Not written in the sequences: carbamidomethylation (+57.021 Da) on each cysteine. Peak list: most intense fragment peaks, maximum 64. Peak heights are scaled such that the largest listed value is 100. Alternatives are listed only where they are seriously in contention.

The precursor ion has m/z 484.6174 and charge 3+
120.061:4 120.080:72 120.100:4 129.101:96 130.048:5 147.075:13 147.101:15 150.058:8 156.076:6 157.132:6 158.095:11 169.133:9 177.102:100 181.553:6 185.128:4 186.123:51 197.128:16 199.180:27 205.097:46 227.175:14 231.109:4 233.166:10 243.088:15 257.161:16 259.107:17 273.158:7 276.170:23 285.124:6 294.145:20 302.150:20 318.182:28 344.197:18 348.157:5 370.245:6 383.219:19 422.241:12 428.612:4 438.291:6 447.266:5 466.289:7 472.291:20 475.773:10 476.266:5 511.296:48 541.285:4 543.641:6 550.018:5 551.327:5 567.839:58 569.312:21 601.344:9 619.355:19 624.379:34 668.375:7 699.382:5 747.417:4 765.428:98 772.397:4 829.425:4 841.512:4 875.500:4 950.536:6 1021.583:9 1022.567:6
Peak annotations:
a2 177.102
y6 765.428
imm(F) 120.080
y10++ 567.839
int. GK 186.123
y9++ 511.296
b2 205.097
y11++ 624.379
b3 318.182
int. LL-CO 199.180
int. FK 276.170
y4 569.312
int. KPVF 472.291
y2 294.145
y6++ 383.219
int. PVF 344.197
int. AGK 257.161
int. PV 197.128
int. LL 227.175
y1 147.075
y3 422.241
y8++ 475.773
y9 1021.583
int. PV-CO 169.133
y5 668.375
y8 950.536
int. LAGK 370.245
int. LA-CO 157.132
y1-NH3 130.048
y7++ 447.266
int. LA 185.128
Interpretation: GFLLAGKPVFKFQ
Confidence in the match: 0.99
Mods: none
Error: -2.3 ppm
Share of listed intensity explained: 71%
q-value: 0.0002
Source protein: Secretoglobin family 1D member 1 (SCGB1D1, O95968)
Protein positions: 33-45
Protein's organism: Homo sapiens

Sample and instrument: The sample material stems from Homo sapiens. Digestion protocol: none (no protease). Instrument: Orbitrap Eclipse (fragmentation by HCD).